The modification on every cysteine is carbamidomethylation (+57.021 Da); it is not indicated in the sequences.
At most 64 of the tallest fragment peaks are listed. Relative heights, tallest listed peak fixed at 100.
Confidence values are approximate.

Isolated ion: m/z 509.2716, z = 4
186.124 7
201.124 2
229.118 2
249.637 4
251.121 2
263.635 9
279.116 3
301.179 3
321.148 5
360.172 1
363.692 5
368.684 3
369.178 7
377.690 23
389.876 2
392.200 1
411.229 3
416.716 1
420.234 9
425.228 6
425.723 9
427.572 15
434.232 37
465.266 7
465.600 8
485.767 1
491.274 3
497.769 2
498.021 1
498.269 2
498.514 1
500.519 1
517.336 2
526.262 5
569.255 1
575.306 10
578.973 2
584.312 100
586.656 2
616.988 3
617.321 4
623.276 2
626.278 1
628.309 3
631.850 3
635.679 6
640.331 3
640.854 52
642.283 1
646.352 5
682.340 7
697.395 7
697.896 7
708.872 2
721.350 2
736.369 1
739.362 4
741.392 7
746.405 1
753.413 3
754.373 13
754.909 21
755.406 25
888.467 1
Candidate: GKNPEDLIWHTPEGISIK, high
Modifications: none
Calculated mass: 2033.0582 Da
Mass error: -0.4 ppm
Share of listed intensity explained: 82%
Protein: Methylmalonyl-CoA mutase, mitochondrial (Mmut, P16332)
Organism: Mus musculus
Precursor neutral mass: 2033.057 Da
Peak annotations: 186.124 (b2); 201.124 (int. IS); 229.118 (int. DL); 263.635 (b5 2+); 321.148 (b6 2+); 368.684 (b7-H2O 2+); 369.178 (b7-NH3 2+); 377.690 (b7 2+); 389.876 (y10 3+); 425.228 (b8-H2O 2+); 425.723 (b8-NH3 2+); 427.572 (y11 3+); 434.232 (b8 2+); 465.266 (y12 3+); 465.600 (y12 3+ isotope); 491.274 (y9 2+); 498.269 (a5); 517.336 (y5); 526.262 (b5); 575.306 (y10-H2O 2+); 578.973 (y15 3+); 584.312 (y10 2+); 616.988 (y16 3+); 617.321 (y16 3+ isotope); 623.276 (b6-H2O); 631.850 (y11-H2O 2+); 640.854 (y11 2+); 697.395 (y12 2+); 697.896 (y12 2+ isotope); 736.369 (b7-H2O); 754.373 (b7); 754.909 (y13 2+); 755.406 (y13 2+ isotope)

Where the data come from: The specimen is from Mus musculus. Protein cleavage by trypsin. The instrument in this experiment was LTQ Orbitrap Elite; ions were fragmented by CID.